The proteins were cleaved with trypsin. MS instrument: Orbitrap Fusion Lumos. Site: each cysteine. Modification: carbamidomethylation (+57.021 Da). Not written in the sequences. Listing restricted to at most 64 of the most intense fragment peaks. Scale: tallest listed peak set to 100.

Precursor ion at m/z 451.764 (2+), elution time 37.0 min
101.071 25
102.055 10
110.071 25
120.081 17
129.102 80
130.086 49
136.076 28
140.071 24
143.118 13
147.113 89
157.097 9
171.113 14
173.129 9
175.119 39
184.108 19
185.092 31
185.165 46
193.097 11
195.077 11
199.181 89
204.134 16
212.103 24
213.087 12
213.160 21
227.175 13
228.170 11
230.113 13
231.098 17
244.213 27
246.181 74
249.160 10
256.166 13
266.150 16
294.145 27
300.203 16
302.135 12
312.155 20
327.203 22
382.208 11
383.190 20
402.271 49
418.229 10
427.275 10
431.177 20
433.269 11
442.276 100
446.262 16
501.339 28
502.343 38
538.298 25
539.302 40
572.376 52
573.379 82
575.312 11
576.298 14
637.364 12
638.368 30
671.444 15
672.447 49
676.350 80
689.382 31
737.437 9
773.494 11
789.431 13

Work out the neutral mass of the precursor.
901.513 Da, where the mass equals 2 times (m/z − 1.00728).

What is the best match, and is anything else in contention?
1) LITEAEVK (prob. 99%)

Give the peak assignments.
- 102.06: imm(E)
- 129.10: y1-18
- 130.09: y1-17
- 147.11: y1
- 199.18: a2
- 227.18: b2
- 228.17: y2-18
- 246.18: y2
- 302.14: int(TEA)
- 431.18: int(TEAE)
- 446.26: y4
- 676.35: y6
- 789.43: y7
Further peaks fit a co-eluting peptide: QTVAVGVVK (2+, m/z 450.78): b2 230.11, y4 402.27, y5 501.34, y6 572.38, y7 671.44